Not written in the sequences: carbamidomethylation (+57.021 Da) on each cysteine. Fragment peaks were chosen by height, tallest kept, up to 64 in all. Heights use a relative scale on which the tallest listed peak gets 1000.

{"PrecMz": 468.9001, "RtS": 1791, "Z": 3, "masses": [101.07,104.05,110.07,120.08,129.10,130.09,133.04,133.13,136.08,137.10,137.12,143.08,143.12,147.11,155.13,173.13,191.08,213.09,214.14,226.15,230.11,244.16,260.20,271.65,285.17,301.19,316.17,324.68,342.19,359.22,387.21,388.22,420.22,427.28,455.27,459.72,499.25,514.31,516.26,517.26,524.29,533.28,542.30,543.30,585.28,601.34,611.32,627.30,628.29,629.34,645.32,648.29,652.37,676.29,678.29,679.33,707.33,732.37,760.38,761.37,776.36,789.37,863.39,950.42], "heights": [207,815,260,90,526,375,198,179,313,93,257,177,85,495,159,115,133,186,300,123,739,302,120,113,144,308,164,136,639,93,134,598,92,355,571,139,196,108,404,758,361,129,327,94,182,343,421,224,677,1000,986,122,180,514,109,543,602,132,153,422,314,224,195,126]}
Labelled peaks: {"101.07": "imm Q", "104.05": "imm M", "129.10": "y1-H2O", "130.09": "y1-NH3", "147.11": "y1", "226.15": "y2-H2O", "244.16": "y2", "271.65": "b5++", "285.17": "b2", "301.19": "y3", "342.19": "b3", "388.22": "y4", "427.28": "a4", "455.27": "b4", "499.25": "y5-H2O", "514.31": "a5", "517.26": "y5", "524.29": "b5-H2O", "542.30": "b5", "601.34": "a6", "611.32": "b6-H2O", "627.30": "y6-H2O", "628.29": "y6-NH3", "629.34": "b6", "645.32": "y6", "760.38": "b7", "776.36": "y7", "863.39": "y8", "950.42": "y9"}
Best match: RQGISSMQESGPK (confidence 0.99)
PTMs: none
Chemical formula: C56H97N19O21S
Precursor mass error: -3.0 ppm
Share of listed intensity explained: 60%
Bond coverage: 11 of 12
Protein match: Transcription initiation factor IIE subunit beta (GTF2E2, P29084)
Observed mass: 1403.678 Da

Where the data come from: The biological material was derived from Homo sapiens. Protease: trypsin. Fragmented using HCD.